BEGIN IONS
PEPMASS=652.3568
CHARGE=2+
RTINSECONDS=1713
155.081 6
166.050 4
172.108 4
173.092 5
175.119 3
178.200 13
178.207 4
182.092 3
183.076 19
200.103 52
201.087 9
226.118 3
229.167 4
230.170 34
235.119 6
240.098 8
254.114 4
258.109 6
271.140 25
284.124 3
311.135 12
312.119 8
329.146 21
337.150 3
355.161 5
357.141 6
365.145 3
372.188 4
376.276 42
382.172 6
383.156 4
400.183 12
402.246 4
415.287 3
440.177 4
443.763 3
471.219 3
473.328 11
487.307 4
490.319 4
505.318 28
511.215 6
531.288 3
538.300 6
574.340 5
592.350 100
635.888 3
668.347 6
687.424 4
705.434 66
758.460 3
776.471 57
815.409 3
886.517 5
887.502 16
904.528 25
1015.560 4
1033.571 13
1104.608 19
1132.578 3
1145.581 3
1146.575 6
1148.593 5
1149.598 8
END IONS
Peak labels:
- y1, 376.276
- y2, 505.318
- y3, 592.350
- y4, 705.434
- y5, 776.471
- y6, 904.528
- y7, 1033.571
- y8, 1104.608
- b2, 200.103
- b3, 271.140
- b4, 400.183
- y2-H2O, 487.307
- y3-H2O, 574.340
- y4-H2O, 687.424
- y5-H2O, 758.460
- y6-H2O, 886.517
- y6-NH3, 887.502
- y6-H2O++, 443.763
- y7-H2O, 1015.560
- b2-H2O, 182.092
- b2-NH3, 183.076
- b3-NH3, 254.114
- b4-H2O, 382.172
- b4-NH3, 383.156
- b5-NH3, 511.215
- a2, 172.108
- a4, 372.188
- int AE-CO, 173.092
- int AE, 201.087
- int EQ-H2O, 240.098
- int EQ, 258.109
- int QAE-H2O, 311.135
- int QAE, 329.146
- tag ion, 230.170
Suggested sequence: AQAEQALSEK[+229.1629] (0.99)
Modified residues: a TMT 6/10/11-plex tag on K10 | Chemical formula: C52[13C]4H95N14[15N]O20 | Theoretical neutral mass: 1302.6982 Da | Mass error: +0.6 ppm | Bond coverage: 8 of 9 | Residues the ladder does not order: A1-Q2

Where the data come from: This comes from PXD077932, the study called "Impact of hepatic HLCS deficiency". The sample was taken from Mus musculus. Experimental condition: run type: fraction series; material: liver; genotype: Hlcs floxed; time: 24 h fasted; tmt mix: eGFP-injected control and iCre-injected Hlcs liver knockout; fraction: 15. Digested with trypsin. Mass spectrometer: Orbitrap Fusion Lumos. Fragmentation method: HCD.